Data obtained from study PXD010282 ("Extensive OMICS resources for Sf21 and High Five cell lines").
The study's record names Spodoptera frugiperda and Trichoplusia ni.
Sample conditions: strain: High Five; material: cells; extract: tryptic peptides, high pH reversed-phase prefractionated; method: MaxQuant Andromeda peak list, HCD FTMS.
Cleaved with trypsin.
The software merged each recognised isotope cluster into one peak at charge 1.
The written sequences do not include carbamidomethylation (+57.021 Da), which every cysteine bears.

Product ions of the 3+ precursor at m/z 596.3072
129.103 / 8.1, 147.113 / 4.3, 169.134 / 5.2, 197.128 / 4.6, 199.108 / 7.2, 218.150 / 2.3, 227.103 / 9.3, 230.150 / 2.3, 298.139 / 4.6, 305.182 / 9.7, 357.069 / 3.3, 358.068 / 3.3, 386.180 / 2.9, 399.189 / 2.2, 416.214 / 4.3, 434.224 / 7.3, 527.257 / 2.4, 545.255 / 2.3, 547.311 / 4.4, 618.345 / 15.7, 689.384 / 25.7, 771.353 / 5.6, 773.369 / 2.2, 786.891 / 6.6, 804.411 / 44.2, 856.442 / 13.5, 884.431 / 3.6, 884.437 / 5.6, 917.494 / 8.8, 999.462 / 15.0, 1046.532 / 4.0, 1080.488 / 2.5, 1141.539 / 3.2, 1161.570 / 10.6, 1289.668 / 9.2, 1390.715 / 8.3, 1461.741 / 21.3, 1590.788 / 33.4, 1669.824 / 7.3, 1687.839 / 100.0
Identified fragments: y(1) +K 147.113 | y(2) +A 218.150 | y(3) +S 305.182 | y(4) +E 434.224 | y(5) +L 547.311 | y(6) +A 618.345 | y(7) +A 689.384 | y(8) +N[+0.9840] 804.411 | y(9) +L 917.494 | y(10) +E 1046.532 | y(11) +D 1161.570 | y(12) +K 1289.668 | y(13) +T 1390.715 | y(14) +A 1461.741 | y(15) +E 1590.788 | y(16) +P 1687.839 | b(2) +VP 197.128 | y(1)-H2O 129.103 | y(4)-H2O 416.214 | y(15)-H2O(2+) 786.891 | y(16)-H2O 1669.824 | a(2) 169.134 | int PE-CO 199.108 | int PE 227.103 | int TK 230.150 | int PEA 298.139 | int PEAT 399.189
Possible identities:
- VPEATKDELN[+0.9840]AALESAK | very high, 99%
Modified residues: deamidation on N10
Calculated monoisotopic mass: 1785.8996 Da
Precursor mass error: +0.1 ppm
Explained intensity: 85%
Bonds covered: 16 of 16
Stretches of unproven order: none